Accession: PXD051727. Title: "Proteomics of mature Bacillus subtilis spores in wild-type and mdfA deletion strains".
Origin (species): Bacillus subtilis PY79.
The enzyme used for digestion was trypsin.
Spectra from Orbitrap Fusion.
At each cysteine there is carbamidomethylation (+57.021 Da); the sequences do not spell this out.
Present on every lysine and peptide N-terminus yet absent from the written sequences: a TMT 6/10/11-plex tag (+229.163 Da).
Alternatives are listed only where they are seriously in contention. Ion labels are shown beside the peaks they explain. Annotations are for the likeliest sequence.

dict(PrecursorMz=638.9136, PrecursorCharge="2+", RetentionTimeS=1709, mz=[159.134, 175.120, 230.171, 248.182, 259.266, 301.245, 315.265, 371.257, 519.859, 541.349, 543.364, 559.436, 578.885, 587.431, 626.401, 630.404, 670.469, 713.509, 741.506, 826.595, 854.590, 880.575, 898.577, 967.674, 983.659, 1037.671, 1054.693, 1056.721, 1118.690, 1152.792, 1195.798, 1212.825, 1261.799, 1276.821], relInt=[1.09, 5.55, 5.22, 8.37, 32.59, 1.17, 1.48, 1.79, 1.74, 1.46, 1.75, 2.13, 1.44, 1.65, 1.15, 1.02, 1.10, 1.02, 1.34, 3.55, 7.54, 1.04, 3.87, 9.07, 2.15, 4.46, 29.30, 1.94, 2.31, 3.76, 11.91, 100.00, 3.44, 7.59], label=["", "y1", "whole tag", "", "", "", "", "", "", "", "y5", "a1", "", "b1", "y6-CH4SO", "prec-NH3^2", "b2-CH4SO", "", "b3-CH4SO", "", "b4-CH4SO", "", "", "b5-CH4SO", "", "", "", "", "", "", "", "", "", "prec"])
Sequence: KM[+15.9949]AILAR, fairly confident, 90%
Modified residues: oxidation on M2; Formula: C51[13C]8H107N13[15N]2O13S; Calculated monoisotopic mass: 1275.8103 Da; Error: +1.9 ppm; Bonds covered: 3 of 6; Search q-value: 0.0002; Source protein: Homoserine dehydrogenase (hom, P19582); Species: Bacillus subtilis; Neutral mass: 1275.813 Da; Residues whose order the peaks leave open: A3-A6